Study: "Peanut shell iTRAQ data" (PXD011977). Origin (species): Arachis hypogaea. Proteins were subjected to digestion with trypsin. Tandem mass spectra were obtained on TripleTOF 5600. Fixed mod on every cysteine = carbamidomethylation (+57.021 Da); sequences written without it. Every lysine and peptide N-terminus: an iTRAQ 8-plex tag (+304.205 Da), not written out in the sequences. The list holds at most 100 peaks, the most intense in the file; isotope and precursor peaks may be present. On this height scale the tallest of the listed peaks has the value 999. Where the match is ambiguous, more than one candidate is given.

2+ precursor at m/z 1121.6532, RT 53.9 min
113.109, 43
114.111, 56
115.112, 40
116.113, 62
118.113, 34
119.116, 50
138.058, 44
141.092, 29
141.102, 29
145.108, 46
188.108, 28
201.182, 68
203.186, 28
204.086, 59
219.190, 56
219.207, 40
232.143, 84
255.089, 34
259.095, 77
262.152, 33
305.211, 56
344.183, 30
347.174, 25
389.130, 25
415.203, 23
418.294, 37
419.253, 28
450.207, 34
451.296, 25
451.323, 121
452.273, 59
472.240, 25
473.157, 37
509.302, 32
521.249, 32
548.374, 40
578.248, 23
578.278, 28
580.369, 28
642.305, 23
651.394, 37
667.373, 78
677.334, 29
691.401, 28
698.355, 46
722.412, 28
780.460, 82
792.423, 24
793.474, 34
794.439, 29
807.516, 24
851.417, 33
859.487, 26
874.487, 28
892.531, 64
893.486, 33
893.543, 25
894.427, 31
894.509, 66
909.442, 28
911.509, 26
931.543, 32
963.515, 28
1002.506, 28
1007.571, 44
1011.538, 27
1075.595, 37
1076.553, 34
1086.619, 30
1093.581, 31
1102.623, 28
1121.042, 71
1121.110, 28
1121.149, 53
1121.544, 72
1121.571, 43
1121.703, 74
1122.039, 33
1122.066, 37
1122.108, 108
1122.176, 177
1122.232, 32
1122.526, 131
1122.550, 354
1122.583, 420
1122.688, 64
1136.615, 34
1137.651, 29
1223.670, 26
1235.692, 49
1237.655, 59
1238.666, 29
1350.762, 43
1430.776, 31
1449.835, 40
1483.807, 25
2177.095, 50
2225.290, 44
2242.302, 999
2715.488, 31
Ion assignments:
y1 451.323
y2 580.369
y3 651.394
y5 793.474
y6 892.531
y9 1235.692
b1 452.273
b2 509.302
b4 667.373
b5 780.460
b6 894.509
b7 1007.571
b8 1136.615
b9 1237.655
b10 1350.762
b11 1449.835
precursor 2242.302
int. IET 344.183
intact tag 305.211
reporter 113.109
reporter 114.111
reporter 115.112
reporter 116.113
reporter 118.113
reporter 119.116
b9 iso1 1238.666
First choice: FGSALNIETLVAAAEK
Chance of being right: 99%
Formula: C87[13C]14H168N24[15N]2O30
Calculated monoisotopic mass: 2241.2830 Da
Mass error: +3.9 ppm
Matched intensity: 38%
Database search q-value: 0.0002
Neutral mass: 2241.292 Da